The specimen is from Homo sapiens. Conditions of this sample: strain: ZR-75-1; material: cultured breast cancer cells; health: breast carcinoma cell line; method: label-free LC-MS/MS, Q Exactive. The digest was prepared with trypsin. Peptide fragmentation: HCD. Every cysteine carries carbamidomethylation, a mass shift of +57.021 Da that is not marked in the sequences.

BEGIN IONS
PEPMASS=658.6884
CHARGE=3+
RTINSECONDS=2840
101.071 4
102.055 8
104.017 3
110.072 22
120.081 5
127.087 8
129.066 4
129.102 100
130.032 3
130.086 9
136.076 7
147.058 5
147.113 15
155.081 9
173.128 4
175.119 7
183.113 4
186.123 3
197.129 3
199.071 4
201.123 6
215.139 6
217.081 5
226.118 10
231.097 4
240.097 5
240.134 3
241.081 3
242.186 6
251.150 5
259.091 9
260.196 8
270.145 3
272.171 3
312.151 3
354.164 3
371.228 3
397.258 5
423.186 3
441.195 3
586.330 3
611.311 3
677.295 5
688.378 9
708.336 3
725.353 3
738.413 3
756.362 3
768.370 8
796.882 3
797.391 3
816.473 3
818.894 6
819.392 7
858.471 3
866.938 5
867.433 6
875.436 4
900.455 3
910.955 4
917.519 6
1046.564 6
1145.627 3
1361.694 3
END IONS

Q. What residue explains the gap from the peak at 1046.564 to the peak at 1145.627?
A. Subtraction gives 99.063, which matches the residue mass of valine (V) (99.068).

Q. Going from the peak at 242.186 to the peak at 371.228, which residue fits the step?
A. The gap equals 129.042 and corresponds to glutamate (E), which has a residue mass of 129.043.

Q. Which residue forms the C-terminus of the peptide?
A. K, lysine.

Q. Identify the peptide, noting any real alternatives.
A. LKEELSEVETKYQHLK - near certain

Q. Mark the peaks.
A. 129.10 (y1-H2O+) | 110.07 (immonium H) | 147.11 (y1+) | 130.09 (y1-NH3+) | 688.38 (y5+) | 260.20 (y2+) | 102.06 (immonium E) | 136.08 (immonium Y) | 1046.56 (y8+) | 917.52 (y7+) | 242.19 (b2+) | 867.43 (y14++ M+1) | 397.26 (y3+) | 866.94 (y14++) | 101.07 (immonium Q) | 816.47 (y6+) | 1145.63 (y9+) | 371.23 (b3+) | 1361.69 (y11+)